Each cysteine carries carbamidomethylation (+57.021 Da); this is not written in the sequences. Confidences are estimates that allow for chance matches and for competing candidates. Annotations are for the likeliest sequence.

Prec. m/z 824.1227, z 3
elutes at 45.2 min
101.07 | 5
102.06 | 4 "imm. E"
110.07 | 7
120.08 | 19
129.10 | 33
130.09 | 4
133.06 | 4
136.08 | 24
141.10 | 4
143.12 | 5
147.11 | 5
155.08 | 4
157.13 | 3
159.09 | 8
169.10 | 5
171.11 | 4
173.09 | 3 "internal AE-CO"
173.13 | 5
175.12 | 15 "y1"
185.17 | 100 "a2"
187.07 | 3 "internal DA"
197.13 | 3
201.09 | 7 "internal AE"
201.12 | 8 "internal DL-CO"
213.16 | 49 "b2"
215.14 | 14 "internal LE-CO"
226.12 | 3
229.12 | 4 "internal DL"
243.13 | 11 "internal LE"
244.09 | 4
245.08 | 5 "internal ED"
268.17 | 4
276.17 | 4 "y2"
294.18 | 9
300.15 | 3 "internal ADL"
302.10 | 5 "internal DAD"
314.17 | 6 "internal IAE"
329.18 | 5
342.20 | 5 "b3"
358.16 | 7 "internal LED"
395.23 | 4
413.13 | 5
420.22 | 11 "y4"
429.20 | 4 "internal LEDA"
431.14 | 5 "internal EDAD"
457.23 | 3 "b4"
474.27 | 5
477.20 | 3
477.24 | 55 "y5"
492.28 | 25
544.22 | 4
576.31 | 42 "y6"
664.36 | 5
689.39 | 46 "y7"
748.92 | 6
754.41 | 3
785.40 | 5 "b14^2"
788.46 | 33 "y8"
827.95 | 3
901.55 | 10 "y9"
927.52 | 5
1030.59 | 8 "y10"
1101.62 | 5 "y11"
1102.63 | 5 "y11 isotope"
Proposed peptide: VLEDADLKKEDIAEIVLVGGSTR
Estimated probability: 90%
PTMs: none; Molecular formula: C107H184N28O38; Mass error: +5.5 ppm; Cleavages seen: 13 of 22; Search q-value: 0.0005; Neutral mass: 2469.346 Da

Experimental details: The sample was taken from Macrostomum lignano. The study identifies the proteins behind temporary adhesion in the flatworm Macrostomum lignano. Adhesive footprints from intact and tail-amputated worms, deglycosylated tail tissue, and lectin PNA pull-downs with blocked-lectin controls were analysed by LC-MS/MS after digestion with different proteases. The sample: strain: DV1. Enzymatic digestion was performed using trypsin. Instrument: Q Exactive, HCD.